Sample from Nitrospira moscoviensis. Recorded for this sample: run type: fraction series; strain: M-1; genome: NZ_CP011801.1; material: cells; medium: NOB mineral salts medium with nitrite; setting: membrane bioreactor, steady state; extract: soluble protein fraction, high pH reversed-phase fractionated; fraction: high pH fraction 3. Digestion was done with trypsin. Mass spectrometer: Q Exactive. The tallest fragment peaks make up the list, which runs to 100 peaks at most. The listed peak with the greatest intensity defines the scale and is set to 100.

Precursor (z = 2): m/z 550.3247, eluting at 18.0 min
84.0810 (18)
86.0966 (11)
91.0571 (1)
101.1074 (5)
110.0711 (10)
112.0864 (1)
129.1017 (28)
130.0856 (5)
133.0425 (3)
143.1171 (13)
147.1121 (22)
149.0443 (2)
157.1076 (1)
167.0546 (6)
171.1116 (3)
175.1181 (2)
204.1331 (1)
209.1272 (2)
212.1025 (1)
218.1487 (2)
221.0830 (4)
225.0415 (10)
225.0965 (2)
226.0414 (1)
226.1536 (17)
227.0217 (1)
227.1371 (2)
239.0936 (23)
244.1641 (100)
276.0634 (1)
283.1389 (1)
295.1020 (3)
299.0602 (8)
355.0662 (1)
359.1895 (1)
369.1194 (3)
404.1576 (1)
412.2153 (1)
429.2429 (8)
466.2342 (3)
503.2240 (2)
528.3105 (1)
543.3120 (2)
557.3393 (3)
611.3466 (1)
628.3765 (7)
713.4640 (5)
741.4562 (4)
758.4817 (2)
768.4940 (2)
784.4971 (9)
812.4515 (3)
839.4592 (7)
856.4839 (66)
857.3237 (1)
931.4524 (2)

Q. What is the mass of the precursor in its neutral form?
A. Computed: 1098.635 Da. Method: (m/z − 1.00728) × 2.

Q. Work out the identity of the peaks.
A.
y1 147.1121
y2 244.1641
y3 359.1895
y5 543.3120
b5 557.3393
b6 628.3765
b7 741.4562
b8 856.4839
y1-H2O 129.1017
y1-NH3 130.0856
y2-H2O 226.1536
y2-NH3 227.1371
b6-NH3 611.3466
b8-NH3 839.4592
a7 713.4640
internal VA-CO 143.1171
internal VA 171.1116
imm K-NH3 84.0810
imm L/I 86.0966
imm K 101.1074
imm R-NH3 112.0864

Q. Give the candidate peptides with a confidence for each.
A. RVTTVAIDPK
Probability correct: 99%

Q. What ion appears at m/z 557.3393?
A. mz=557.3393; ion=b5; description=the first 5 residues (RVTTV), charge 1+

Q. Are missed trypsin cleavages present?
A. 1, on the C-terminal side of R1.